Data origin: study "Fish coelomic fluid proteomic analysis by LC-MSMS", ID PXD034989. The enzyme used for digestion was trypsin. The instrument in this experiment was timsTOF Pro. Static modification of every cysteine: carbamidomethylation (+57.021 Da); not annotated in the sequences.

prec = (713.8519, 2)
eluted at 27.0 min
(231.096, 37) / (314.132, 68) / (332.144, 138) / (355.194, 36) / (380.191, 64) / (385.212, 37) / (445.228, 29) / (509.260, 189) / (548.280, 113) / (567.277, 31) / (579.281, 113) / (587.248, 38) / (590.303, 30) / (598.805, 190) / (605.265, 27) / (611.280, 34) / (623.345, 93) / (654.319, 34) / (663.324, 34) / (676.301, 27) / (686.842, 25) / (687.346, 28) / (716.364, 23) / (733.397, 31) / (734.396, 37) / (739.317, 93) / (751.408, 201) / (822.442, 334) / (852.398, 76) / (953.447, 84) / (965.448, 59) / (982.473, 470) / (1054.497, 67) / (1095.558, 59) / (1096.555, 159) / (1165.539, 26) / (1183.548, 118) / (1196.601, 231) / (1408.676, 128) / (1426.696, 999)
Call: TETLCAQIHEPK (99%)
Modified residues: only the fixed ones
Elemental formula: C60H99N17O21S
Calculated mass: 1425.6922 Da
Precursor error: -2.1 ppm
Share of listed intensity explained: 76%
Neutral mass: 1425.689 Da
Order not fixed by the main ion series: I8-H9, P11-K12
Annotation:
(231.096, 37) <b2> / (314.132, 68) <b3-H2O> / (332.144, 138) <b3> / (355.194, 36) <y3-H2O> / (380.191, 64) <internal-IHE> / (385.212, 37) <n/a> / (445.228, 29) <b4> / (509.260, 189) <n/a> / (548.280, 113) <y9^2+> / (567.277, 31) <n/a> / (579.281, 113) <n/a> / (587.248, 38) <b5-H2O> / (590.303, 30) <n/a> / (598.805, 190) <y10^2+> / (605.265, 27) <b5> / (611.280, 34) <n/a> / (623.345, 93) <y5> / (654.319, 34) <y11-H2O^2+> / (663.324, 34) <y11^2+> / (676.301, 27) <b6> / (686.842, 25) <n/a> / (687.346, 28) <n/a> / (716.364, 23) <n/a> / (733.397, 31) <y6-H2O> / (734.396, 37) <n/a> / (739.317, 93) <n/a> / (751.408, 201) <y6> / (822.442, 334) <y7> / (852.398, 76) <n/a> / (953.447, 84) <n/a> / (965.448, 59) <y8-NH3> / (982.473, 470) <y8> / (1054.497, 67) <b9> / (1095.558, 59) <y9> / (1096.555, 159) <n/a> / (1165.539, 26) <b10-H2O> / (1183.548, 118) <b10> / (1196.601, 231) <y10> / (1408.676, 128) <n/a> / (1426.696, 999) <prec>